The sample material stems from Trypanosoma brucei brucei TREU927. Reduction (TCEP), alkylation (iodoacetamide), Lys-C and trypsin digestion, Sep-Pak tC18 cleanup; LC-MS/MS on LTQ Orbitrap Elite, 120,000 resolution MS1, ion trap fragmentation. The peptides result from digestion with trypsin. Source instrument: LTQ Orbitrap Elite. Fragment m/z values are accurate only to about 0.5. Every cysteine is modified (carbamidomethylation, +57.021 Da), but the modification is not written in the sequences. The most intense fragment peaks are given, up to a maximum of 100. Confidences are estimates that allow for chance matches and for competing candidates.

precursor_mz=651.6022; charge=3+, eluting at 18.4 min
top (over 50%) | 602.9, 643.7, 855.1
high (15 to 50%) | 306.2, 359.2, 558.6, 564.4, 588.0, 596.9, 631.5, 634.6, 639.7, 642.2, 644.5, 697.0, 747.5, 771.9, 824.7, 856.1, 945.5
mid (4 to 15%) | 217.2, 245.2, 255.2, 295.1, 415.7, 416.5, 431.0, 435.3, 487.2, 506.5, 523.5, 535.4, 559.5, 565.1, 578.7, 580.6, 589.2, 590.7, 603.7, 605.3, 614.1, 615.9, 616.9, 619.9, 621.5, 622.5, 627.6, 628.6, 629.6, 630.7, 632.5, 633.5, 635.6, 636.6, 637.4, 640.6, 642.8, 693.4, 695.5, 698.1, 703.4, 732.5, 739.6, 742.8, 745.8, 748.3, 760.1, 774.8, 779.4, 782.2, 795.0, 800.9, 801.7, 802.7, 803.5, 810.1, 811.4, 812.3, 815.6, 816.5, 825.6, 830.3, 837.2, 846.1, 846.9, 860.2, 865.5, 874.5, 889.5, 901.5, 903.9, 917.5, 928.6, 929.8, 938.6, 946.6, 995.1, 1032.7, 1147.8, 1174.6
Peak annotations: y_2 +MR (306.2), y_3 +E (435.3), y_4 +E (564.4), y_5 +E (693.4), y_6 +H (830.3), y_7 +S (917.5), y_9 +PC (1174.6), y_9²⁺ (588.0), y_10²⁺ +S (631.5), y_11²⁺ +M (697.0), y_12²⁺ +T (747.5), y_13²⁺ +Q (811.4), y_14²⁺ +S (855.1), y_15³⁺ +P (602.9), b_2 +FP (245.2), b_7 (779.4), b_11²⁺ (630.7), b_12²⁺ +E (695.5), b_14²⁺ +EE (824.7), b_14-H2O²⁺ (815.6), a_2 (217.2)
Best hit: FPSQTMSPCSHEEEMR (high)
Mods: only the fixed ones
Mass error: -0.8 ppm
Explained intensity: 39%
Bonds covered: 13 of 15
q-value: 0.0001
Organism: Trypanosoma brucei
Observed mass: 1951.785 Da
Residues the ladder does not order: P8-C9, M15-R16